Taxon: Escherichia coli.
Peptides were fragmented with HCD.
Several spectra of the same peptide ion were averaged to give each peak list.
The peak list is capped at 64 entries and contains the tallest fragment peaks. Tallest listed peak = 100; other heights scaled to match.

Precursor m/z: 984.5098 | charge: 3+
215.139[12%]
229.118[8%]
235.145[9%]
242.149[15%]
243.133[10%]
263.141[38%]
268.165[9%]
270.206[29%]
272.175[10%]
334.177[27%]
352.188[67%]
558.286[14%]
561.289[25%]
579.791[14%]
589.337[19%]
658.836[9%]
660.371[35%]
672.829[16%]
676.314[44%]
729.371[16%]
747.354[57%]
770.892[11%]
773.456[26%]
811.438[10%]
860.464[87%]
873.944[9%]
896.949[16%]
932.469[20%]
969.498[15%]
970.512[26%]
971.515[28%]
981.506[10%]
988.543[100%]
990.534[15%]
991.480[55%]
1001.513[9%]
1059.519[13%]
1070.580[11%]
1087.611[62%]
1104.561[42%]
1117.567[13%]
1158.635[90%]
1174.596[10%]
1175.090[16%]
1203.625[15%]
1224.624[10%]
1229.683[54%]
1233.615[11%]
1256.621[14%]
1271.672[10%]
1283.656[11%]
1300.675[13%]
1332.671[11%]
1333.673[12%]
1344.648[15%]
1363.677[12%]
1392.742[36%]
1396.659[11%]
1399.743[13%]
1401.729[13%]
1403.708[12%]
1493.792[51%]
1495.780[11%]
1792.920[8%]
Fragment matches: y5 = 589.337 | y6 = 660.371 | y7 = 773.456 | y8 = 860.464 | b5 = 558.286 | b10 = 1059.519 | b11++ = 579.791 | b12 = 1344.648 | b12++ = 672.829 | b13++ = 729.371 | b16 = 1792.920 | b16++ = 896.949 | b17++ = 932.469 | y9-H2O = 971.515 | y10-H2O = 1070.580 | b14-H2O++ = 770.892 | AAV internal = 242.149
Possible sequences:
1) ADKKDPSGPYVWITYAAVQ(deam)SLATALER [90%]
Modifications: deamidation on Q19; Formula: C134H207N33O42; Calculated monoisotopic mass: 2950.5076 Da; Share of listed intensity explained: 24%; Bonds covered: 11 of 26; Order not fixed by the main ion series: A1-D5, P6-Y10, T14-A16, V18-Q19, T23-R27